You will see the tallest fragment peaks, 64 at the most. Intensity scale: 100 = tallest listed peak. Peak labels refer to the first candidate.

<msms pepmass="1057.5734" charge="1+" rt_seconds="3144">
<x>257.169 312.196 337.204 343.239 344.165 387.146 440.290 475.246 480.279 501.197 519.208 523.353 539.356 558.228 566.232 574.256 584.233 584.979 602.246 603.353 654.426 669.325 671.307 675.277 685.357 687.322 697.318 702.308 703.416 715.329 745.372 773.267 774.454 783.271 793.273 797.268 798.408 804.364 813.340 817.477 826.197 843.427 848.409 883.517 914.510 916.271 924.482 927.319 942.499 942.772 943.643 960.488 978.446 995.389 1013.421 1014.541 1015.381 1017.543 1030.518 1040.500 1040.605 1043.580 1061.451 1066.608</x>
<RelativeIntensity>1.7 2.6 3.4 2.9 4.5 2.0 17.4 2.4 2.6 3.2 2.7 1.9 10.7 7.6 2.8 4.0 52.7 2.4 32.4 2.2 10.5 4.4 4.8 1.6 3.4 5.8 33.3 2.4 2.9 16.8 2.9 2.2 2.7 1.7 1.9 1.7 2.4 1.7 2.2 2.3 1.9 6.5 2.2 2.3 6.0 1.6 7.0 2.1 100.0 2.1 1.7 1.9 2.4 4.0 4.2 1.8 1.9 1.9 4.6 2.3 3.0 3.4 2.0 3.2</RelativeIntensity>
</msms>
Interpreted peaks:
942.50 → b8
584.23 → b5-H2O
697.32 → b6-H2O
602.25 → b5
440.29 → int. PTLK
715.33 → b6
539.36 → y5-H2O
654.43 → y6
924.48 → b8-H2O
843.43 → b7
914.51 → a8
574.26 → a5
501.20 → b4
343.24 → y3
312.20 → int. PTL
817.48 → y7
Peptide matches:
* [-17.0265]-QEYPTLKVP, 99%
Mods: cyclisation to pyroglutamate on the N-terminus; Precursor error: +16.0 ppm; Protein: E3 ubiquitin-protein transferase MAEA (MAEA, Q7L5Y9); Species: Homo sapiens; Measured neutral mass: 1056.566 Da; Order not shown by the fragments: Q1-E2

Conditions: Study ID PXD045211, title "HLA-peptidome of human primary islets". The biological source of the sample is Homo sapiens. Prep note: protease digestion skipped. Spectra from timsTOF SCP.